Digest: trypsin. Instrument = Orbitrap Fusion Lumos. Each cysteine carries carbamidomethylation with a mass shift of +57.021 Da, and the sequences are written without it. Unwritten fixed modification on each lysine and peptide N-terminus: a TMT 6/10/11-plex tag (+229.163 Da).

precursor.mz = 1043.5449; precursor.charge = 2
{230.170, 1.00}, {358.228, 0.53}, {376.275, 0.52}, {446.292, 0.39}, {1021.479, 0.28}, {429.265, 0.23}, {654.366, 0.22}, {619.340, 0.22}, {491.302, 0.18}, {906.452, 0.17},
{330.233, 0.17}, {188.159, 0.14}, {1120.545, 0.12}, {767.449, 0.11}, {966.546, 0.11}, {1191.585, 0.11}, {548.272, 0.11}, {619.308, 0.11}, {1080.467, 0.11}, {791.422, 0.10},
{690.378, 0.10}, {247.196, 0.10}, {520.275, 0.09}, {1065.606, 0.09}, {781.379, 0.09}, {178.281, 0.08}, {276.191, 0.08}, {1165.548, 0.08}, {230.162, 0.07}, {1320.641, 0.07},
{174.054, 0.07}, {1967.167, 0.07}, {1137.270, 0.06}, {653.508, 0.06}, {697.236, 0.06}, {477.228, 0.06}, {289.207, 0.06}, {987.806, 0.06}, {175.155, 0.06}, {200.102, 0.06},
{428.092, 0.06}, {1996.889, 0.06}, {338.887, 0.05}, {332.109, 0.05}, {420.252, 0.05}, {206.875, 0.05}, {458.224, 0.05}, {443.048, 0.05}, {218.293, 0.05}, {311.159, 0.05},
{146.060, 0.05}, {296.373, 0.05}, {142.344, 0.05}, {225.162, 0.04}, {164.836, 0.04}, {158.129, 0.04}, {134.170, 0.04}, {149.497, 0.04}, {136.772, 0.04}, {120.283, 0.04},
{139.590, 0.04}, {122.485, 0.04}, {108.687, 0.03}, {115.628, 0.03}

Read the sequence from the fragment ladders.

The precursor at m/z 1043.5449 with charge 2+ has a neutral mass of 2085.075 Da.

y series, read from the C-terminus, beginning at water plus a proton (19.018):
y1 376.275: +357.257 = K(+229.16)
y2 491.302: +115.027 = D
y3 654.366: +163.064 = Y
y4 767.449: +113.083 = L/I
y6 966.546: +199.097 = a gap, perhaps A + Q
y7 1065.606: +99.060 = V
Whole peptide (MH+) minus the last y ion: 1020.48 = an unread stretch

We read the b series from the N-terminus, starting from a proton (1.007):
b1 358.228: +357.221 = Q with the terminal +229.16
b2 429.265: +71.037 = A
b3 619.340: +190.075 = W(+3.99)
b4 690.378: +71.038 = A
b5 791.422: +101.044 = T
b6 906.452: +115.030 = D
b7 1021.479: +115.027 = D
b8 1120.545: +99.066 = V
b9 1191.585: +71.040 = A

The complement of y 767.449 lies 128.06 from b 1191.585: Q

Matched to QAW[Trp->Kynurenin]ATDDVAQIYDK, 2085.078 Da calc. The steps do not tell L from I, so the letters chosen there are not shown by the ladders.

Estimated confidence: 90%
Fragment matches: 376.275 y1 | 491.302 y2 | 654.366 y3 | 767.449 y4 | 966.546 y6 | 1065.606 y7 | 358.228 b1 | 429.265 b2 | 619.340 b3 | 690.378 b4 | 791.422 b5 | 906.452 b6 | 1021.479 b7 | 1120.545 b8 | 1191.585 b9 | 330.233 a1 | 200.102 internal AQ | 332.109 internal TDD | 230.170 cleaved tag